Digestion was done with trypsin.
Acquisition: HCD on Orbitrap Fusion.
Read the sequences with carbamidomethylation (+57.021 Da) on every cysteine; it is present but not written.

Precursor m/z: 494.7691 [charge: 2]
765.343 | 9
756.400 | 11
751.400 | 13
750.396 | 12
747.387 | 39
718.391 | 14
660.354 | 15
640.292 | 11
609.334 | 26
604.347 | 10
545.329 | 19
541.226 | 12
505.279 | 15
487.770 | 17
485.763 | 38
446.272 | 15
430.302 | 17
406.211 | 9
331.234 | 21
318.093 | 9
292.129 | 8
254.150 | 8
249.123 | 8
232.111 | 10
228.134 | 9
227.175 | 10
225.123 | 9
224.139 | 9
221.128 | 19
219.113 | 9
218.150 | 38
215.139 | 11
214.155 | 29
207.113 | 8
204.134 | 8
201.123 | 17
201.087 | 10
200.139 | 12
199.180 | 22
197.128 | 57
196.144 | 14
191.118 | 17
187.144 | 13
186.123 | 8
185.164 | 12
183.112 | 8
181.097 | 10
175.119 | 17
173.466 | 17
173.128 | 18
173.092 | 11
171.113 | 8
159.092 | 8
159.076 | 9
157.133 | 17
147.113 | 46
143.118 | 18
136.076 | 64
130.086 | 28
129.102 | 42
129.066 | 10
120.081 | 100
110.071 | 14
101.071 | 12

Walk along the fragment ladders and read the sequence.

The precursor has m/z 494.7691 and charge 2+, which gives a neutral mass of 987.524 Da.

The y series goes from the C-terminus, and its starting value is water plus a proton (19.018):
y1 147.113: +128.095 = K
y2 218.150: +71.037 = A
y3 331.234: +113.084 = L/I
y4 430.302: +99.068 = V
y5 545.329: +115.027 = D
y6 660.354: +115.025 = D
y7 747.387: +87.033 = S
Final y -> MH+: 241.14 = a gap, perhaps L/I + Q

Together the steps give [gap 241.14]SDDVLAK, with each open stretch written as its mass. I and L are not distinguished.

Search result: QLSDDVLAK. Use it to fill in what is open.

QL accounts for the 241.14 gap (calc. 241.143).
Peptide mass: 987.524 Da (calculated).

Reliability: 99%
Fragment ions: y1 147.113, y2 218.150, y3 331.234, y4 430.302, y5 545.329, y6 660.354, y7 747.387, y1-18 129.102, y1-17 130.086, y2-18 200.139, y2-17 201.123, b2-18 224.139, b2-17 225.123, b5-18 541.226, b6-18 640.292, a1 101.071, a2 214.155, p-18^2 485.763, internal SDD 318.093